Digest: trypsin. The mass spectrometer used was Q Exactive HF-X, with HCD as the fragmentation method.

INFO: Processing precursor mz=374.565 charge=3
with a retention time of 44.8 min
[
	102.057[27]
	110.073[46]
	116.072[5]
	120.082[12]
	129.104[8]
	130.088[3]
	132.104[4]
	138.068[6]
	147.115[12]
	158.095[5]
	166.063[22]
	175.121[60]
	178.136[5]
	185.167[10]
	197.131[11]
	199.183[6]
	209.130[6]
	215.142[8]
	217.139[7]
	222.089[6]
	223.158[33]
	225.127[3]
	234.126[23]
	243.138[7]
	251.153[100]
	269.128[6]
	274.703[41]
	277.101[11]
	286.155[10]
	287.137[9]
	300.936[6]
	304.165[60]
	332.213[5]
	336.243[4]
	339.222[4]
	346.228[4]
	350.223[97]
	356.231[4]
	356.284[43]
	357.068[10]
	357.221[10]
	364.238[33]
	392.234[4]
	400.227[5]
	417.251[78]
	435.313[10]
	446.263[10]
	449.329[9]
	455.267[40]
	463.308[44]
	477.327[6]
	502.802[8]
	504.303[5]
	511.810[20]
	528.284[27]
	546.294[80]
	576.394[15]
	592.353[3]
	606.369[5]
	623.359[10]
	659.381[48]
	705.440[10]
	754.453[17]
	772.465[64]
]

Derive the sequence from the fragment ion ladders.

Precursor: m/z 374.565; charge: 3+; neutral mass: 1120.673 Da.

y ions, from the C-terminus, starting at water plus a proton (19.018):
y1 175.121: +156.103 = R
y2 304.165: +129.044 = E
y3 417.251: +113.086 = L/I
y4 546.294: +129.043 = E
y5 659.381: +113.087 = L/I
y6 772.465: +113.084 = L/I
Final y -> MH+: 349.22 = an unread stretch

The b series is read from the N-terminus and starts from a proton (1.007):
b ion 350.223: +349.216 = an unread stretch
b ion 463.308: +113.085 = L/I
b ion 576.394: +113.086 = L/I
b ion 705.440: +129.046 = E
From the end of the b ladder to the whole peptide (MH+, less water): 398.23 = an unread stretch

These steps get as far as [gap 349.216]LLELER, leaving the gaps open. I and L are not distinguished.

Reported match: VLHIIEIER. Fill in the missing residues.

349.216: VLH, 349.211 by calculation
The peptide's calculated mass is 1120.660 Da.

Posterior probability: 99%
Fragment annotation: 102.057 [imm E] | 110.073 [imm H] | 158.095 [y1-NH3] | 175.121 [y1] | 185.167 [a2] | 209.130 [y3^2] | 215.142 [internal IE-CO] | 223.158 [internal LH-CO] | 225.127 [internal IE-H2O] | 243.138 [internal IE] | 251.153 [internal LH] | 286.155 [y2-H2O] | 287.137 [y2-NH3] | 304.165 [y2] | 332.213 [b3-H2O] | 350.223 [b3] | 364.238 [internal LHI] | 400.227 [y3-NH3] | 417.251 [y3] | 435.313 [a4] | 446.263 [y7-H2O^2] | 455.267 [y7^2] | 463.308 [b4] | 477.327 [internal LHII] | 502.802 [y8-H2O^2] | 511.810 [y8^2] | 528.284 [y4-H2O] | 546.294 [y4] | 576.394 [b5] | 659.381 [y5] | 705.440 [b6] | 754.453 [y6-H2O] | 772.465 [y6]